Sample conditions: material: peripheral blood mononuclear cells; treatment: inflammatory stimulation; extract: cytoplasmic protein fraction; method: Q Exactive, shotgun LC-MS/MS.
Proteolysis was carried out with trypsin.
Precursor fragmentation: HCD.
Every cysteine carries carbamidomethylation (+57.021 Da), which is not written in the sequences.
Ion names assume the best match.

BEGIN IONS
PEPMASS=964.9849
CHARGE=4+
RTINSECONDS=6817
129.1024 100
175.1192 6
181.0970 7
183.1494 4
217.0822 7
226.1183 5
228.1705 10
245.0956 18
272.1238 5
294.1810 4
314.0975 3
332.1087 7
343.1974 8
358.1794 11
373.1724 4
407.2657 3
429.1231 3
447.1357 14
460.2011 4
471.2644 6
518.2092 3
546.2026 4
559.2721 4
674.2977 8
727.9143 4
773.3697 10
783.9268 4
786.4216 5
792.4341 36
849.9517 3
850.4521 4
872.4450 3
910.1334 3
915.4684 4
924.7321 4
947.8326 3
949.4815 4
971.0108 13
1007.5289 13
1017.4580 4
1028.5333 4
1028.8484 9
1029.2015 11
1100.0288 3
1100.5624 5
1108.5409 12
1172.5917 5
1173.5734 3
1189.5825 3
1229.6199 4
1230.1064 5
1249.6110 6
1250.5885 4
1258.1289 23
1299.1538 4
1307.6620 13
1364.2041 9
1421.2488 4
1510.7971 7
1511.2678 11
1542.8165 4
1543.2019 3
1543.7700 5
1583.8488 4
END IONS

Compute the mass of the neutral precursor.
Neutral mass: 3855.910 Da; formula: (m/z − 1.00728) × 4.

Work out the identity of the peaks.
175.12 [y1], 786.42 [y7], 915.47 [y8], 727.91 [y13 2+], 1583.85 [y14], 792.43 [y14 2+], 849.95 [y15 2+], 971.01 [y17 2+], 1028.53 [y18 2+], 1108.54 [y19 2+], 1172.59 [y20 2+], 1229.62 [y21 2+], 1258.13 [y22 2+], 1307.66 [y23 2+], 1364.20 [y24 2+], 1028.85 [y27 3+], 228.17 [b2], 343.20 [b3], 559.27 [b5], 674.30 [b6], 773.37 [b7], 1017.46 [b9], 783.93 [y14-NH3 2+], 1100.03 [y19-NH3 2+], 1249.61 [y22-NH3 2+], 1299.15 [y23-NH3 2+], 217.08 [DT internal], 245.10 [PM(ox) internal], 314.10 [DTD-H2O internal], 332.11 [DTD internal], 358.18 [PM(ox)I internal], 447.14 [DTDD internal], 460.20 [KDTD internal], 471.26 [PM(ox)IL internal], 850.45 [y15 2+ M+1]

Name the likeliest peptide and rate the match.
VKDTDDVPM(ox)ILVGNKCDLEDERVVGKEQGQNLAR
Conf.: very strong, 99%

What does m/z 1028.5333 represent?
For m/z 1028.5333, the assignment is y18 2+: the last 18 residues (DLEDERVVGKEQGQNLAR), charge 2+.